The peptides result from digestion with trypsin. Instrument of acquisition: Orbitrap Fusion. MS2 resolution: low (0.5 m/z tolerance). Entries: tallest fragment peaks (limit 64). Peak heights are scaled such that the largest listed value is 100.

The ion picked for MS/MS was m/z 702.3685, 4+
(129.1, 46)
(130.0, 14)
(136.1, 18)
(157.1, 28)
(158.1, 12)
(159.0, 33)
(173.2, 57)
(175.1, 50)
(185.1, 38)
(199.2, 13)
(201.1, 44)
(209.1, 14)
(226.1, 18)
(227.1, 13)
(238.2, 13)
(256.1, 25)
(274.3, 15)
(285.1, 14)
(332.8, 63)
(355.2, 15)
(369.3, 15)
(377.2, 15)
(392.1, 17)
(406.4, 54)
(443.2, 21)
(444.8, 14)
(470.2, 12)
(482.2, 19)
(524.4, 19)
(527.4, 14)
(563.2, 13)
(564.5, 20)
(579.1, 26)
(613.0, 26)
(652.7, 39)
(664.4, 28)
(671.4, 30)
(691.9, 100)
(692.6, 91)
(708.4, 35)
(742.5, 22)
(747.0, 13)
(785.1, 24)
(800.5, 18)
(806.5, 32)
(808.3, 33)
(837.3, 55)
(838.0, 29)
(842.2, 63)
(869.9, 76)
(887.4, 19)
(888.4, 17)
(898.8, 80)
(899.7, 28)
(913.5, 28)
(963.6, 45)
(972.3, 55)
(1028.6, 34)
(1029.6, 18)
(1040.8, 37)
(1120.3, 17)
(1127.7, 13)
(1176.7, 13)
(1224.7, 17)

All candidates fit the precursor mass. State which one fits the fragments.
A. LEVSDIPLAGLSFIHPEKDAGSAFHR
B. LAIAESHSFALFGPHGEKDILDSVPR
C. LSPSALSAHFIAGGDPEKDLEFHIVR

(C)
Matched b and y ions: 3 for A, 7 for B and 20 for C.

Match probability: 99%
Marked peaks: 157.1 -> y1-H2O, 173.2 -> a2, 175.1 -> y1, 201.1 -> b2, 256.1 -> y2-H2O, 274.3 -> y2, 369.3 -> y3-H2O, 524.4 -> y4, 579.1 -> y9(2+), 671.4 -> y5, 691.9 -> y11(2+), 747.0 -> y20(3+), 800.5 -> y6, 806.5 -> y14(2+), 808.3 -> y22(3+), 837.3 -> y23(3+), 842.2 -> y15(2+), 898.8 -> y16(2+) or y25(3+), 913.5 -> y7, 972.3 -> y17(2+), 1028.6 -> y8, 1029.6 -> y8 iso1, 1040.8 -> y18(2+)